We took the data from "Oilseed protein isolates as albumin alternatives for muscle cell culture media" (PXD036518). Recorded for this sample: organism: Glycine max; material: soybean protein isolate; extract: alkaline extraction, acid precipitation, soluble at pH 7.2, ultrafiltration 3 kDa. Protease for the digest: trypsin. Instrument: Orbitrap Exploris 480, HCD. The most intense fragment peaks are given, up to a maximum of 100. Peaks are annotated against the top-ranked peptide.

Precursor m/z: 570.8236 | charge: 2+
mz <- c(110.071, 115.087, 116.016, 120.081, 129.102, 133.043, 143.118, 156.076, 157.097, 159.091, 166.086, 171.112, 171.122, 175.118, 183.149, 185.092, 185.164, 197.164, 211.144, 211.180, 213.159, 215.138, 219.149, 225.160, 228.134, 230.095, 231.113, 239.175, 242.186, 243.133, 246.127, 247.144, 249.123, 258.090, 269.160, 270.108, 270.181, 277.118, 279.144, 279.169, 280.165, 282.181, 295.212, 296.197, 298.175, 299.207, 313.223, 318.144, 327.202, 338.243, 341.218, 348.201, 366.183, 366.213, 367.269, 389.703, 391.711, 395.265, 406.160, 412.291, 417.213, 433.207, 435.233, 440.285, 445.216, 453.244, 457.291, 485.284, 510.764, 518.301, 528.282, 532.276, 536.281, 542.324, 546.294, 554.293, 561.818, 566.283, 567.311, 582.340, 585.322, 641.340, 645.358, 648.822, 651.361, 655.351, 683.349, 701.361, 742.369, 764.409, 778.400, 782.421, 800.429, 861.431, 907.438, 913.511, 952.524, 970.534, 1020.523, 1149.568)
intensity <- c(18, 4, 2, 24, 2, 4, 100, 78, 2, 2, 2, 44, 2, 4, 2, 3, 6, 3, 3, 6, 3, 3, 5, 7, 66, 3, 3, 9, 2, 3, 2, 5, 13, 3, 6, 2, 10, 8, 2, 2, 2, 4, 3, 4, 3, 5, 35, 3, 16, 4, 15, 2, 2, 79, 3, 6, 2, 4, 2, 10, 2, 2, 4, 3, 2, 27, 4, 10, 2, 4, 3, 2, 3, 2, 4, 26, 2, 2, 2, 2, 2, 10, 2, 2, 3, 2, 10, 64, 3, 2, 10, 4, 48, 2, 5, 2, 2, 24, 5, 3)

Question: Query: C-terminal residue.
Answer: H (histidine).

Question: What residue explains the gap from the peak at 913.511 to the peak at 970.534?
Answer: A difference of 57.023 is observed; it matches glycine (G), residue mass 57.021.

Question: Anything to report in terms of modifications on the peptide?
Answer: No, none.

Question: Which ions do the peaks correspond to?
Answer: y1+ +H = 156.076, y2+ +L = 269.160, y3+ +P = 366.213, y4+ +S = 453.244, y5+ +T = 554.293, y6+ +F = 701.361, y7+ +V = 800.429, y8+ +L = 913.511, y9+ +G = 970.534, b2+ +GI = 171.112, b3+ +G = 228.134, b4+ +L = 341.218, b5+ +V = 440.285, y3-H2O+ = 348.201, y4-H2O+ = 435.233, y5-H2O+ = 536.281, y6-H2O+ = 683.349, y7-H2O+ = 782.421, y7-H2O++ = 391.711, y9-H2O+ = 952.524, a2+ = 143.118, a4+ = 313.223, a5+ = 412.291, precursor-H2O++ = 561.818, internal-SP-CO = 157.097, internal-PL-CO = 183.149, internal-SP = 185.092, internal-LV-CO = 185.164, internal-PL = 211.144, internal-LV = 213.159, internal-VF-CO = 219.149, internal-FT-H2O = 231.113, internal-VF = 247.144, internal-FT = 249.123, internal-GLV = 270.181, internal-SPL-H2O = 280.165, internal-SPL = 298.175, internal-FTSP = 433.207, H immonium = 110.071, F immonium = 120.081

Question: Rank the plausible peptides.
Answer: GIGLVFTSPLH
Estimated confidence: 0.99

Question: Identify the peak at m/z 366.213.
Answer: The m/z 366.213 peak is y3+, meaning the last 3 residues (PLH), charge 1+.

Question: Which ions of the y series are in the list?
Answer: y1, y2, y3, y4, y5, y6, y7, y8 and y9.

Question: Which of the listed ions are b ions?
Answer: b2, b3, b4 and b5.

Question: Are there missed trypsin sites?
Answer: Zero missed sites.